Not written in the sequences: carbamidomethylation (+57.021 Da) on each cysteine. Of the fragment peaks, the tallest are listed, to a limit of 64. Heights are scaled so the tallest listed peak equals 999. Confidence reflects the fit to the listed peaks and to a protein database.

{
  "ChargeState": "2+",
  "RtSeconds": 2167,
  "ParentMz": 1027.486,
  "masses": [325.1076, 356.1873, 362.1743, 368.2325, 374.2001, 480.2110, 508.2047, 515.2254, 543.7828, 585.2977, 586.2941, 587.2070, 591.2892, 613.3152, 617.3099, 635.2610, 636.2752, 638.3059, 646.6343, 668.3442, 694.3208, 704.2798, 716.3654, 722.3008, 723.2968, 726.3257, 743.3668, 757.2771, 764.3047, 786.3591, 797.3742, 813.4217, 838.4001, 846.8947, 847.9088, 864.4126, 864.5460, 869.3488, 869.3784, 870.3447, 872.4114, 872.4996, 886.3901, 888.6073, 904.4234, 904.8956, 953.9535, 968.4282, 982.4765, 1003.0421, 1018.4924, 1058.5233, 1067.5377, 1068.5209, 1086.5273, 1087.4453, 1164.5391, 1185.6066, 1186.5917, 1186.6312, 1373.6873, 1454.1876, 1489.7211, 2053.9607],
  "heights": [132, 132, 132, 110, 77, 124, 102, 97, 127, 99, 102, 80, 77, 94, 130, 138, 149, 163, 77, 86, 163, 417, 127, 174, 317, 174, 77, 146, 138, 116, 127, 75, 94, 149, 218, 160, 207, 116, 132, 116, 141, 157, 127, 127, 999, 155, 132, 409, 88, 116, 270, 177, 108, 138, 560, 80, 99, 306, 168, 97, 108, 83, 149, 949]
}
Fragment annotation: y(8) (869.3488) | y(9) +V (968.4282) | b(4) (374.2001) | b(6) +PN (585.2977) | b(8) +GT (743.3668) | b(9) +E (872.4114) | b(11) +TL (1086.5273) | b(11)^2+ (543.7828) | b(12) +V (1185.6066) | b(14) +ST (1373.6873) | b(17)^2+ +DGF (846.8947) | b(18)^2+ +D (904.4234) | b(19)^2+ +V (953.9535) | y(7)-H2O (764.3047) | y(11)-H2O (1164.5391) | b(4)-H2O (356.1873) | b(11)-H2O (1068.5209) | b(17)-NH3^2+ (838.4001) | precursor-H2O^2+ (1018.4924) | precursor (2053.9607) | y(8) isotope (870.3447)
Peptide matches:
  KSASPNGTETLVSTDGFDVE (confidence 0.99)
Mods: none | Elemental formula: C86H136N22O36 | Calculated monoisotopic mass: 2052.9488 Da | Explained intensity: 47% | Backbone bonds with an ion: 10 of 19 | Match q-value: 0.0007 | Organism: Caulobacter vibrioides | Precursor neutral mass: 2052.957 Da | Termini: one end was not made by the enzyme

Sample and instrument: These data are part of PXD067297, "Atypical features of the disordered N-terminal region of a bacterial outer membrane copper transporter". The sample was obtained from Caulobacter vibrioides NA1000. The sample: strain: NA1000; medium: PYE. The protease here was trypsin. The data come from timsTOF Pro.